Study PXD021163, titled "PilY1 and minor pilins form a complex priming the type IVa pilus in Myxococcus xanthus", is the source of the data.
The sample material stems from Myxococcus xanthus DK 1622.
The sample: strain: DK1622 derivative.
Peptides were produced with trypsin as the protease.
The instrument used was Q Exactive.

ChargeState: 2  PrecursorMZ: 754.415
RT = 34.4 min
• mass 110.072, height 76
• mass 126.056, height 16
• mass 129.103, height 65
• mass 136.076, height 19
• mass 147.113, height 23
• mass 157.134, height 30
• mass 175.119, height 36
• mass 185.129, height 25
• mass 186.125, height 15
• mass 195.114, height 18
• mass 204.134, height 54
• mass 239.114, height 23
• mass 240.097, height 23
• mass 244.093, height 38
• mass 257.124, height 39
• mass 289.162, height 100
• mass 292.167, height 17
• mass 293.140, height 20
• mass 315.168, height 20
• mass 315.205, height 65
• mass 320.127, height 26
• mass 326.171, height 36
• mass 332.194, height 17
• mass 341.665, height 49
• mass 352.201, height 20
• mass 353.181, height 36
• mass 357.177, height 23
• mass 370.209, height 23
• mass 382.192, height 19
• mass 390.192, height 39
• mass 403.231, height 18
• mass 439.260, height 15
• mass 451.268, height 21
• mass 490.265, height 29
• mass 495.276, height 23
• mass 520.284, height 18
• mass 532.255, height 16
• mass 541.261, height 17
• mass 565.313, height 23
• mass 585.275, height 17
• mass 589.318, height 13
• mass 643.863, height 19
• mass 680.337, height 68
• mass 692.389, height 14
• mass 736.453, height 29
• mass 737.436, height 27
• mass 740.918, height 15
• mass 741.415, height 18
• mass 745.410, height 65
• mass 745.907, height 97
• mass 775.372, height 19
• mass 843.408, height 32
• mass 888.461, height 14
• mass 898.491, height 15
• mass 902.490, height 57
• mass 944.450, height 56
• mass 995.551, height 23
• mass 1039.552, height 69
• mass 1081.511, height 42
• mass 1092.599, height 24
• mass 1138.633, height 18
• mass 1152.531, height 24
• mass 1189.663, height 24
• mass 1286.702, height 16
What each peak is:
147.113,y1 +K
204.134,y2 +G
332.194,y3 +Q
403.231,y4 +A
490.265,y5 +S
902.490,y9
1039.552,y10 +H
520.284,y10++
1138.633,y11 +V
257.124,b2 +QQ
370.209,b3 +L
129.103,y1-H2O
186.125,y2-H2O
315.168,y3-NH3
239.114,b2-H2O
240.097,b2-NH3
352.201,b3-H2O
353.181,b3-NH3
451.268,b4-H2O
589.318,b5-NH3
775.372,b7-NH3
888.461,b8-NH3
1286.702,b12-H2O
745.410,parent-H2O++
745.907,parent-NH3++
110.072,Imm-H
Likeliest peptide: QQLVHGELLSAQGK (prob. 0.99)
Explained intensity: 44%; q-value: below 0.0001
Probably mixed in: ATM(+15.99)APPPPPPPPPPPPASSSKPK, charge 3, m/z 753.73; its peaks: b3 320.127, b6 585.275, y10 995.551, y11 1092.599, y12 1189.663